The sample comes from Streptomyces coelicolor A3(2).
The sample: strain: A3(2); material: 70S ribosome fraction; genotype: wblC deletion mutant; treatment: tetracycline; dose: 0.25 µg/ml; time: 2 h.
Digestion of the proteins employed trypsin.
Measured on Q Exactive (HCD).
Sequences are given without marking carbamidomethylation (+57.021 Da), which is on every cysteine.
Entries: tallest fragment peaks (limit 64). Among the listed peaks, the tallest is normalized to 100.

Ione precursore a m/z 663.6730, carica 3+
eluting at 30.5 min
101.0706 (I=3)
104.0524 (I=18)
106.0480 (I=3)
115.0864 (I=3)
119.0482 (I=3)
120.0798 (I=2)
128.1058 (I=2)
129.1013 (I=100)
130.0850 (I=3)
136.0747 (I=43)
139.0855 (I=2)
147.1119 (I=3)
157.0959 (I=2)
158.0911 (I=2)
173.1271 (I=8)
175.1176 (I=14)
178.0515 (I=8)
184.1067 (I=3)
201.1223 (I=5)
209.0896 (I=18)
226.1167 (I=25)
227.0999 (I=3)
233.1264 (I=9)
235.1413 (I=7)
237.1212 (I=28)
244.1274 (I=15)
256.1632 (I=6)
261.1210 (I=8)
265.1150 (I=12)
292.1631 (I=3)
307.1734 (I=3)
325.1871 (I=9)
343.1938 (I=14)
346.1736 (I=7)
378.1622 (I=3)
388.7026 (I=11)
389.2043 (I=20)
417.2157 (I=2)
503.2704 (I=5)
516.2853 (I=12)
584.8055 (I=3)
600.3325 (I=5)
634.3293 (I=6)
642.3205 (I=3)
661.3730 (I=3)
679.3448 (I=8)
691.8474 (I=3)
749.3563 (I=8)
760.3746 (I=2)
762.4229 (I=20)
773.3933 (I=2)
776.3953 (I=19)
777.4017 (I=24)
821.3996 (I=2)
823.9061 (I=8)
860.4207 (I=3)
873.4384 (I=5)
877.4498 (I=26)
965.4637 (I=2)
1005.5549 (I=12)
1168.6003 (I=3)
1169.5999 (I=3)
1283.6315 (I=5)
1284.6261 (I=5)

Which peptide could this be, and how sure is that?
DKVTYVDYKDTNMLRK - almost certain, 99%

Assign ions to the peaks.
104.0524 -> M immonium; 129.1013 -> y1-H2O; 130.0850 -> y1-NH3; 136.0747 -> Y immonium; 147.1119 -> y1; 226.1167 -> b2-H2O; 227.0999 -> b2-NH3; 244.1274 -> b2; 325.1871 -> b3-H2O; 343.1938 -> b3; 378.1622 -> YVD internal; 503.2704 -> y8++; 584.8055 -> y9++; 642.3205 -> y10++; 661.3730 -> y5; 691.8474 -> y11++; 762.4229 -> y6; 773.3933 -> y12++; 821.3996 -> b7; 823.9061 -> y13++; 860.4207 -> y7-NH3; 873.4384 -> y14++; 877.4498 -> y7; 1005.5549 -> y8; 1168.6003 -> y9; 1169.5999 -> y9 M+1; 1283.6315 -> y10; 1284.6261 -> y10 M+1

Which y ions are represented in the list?
y1, y5, y6, y7, y8, y9, y10, y11, y12, y13 and y14.

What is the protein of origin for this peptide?
Small ribosomal subunit protein bS18A (rpsR1, P66470), residues 19 to 34.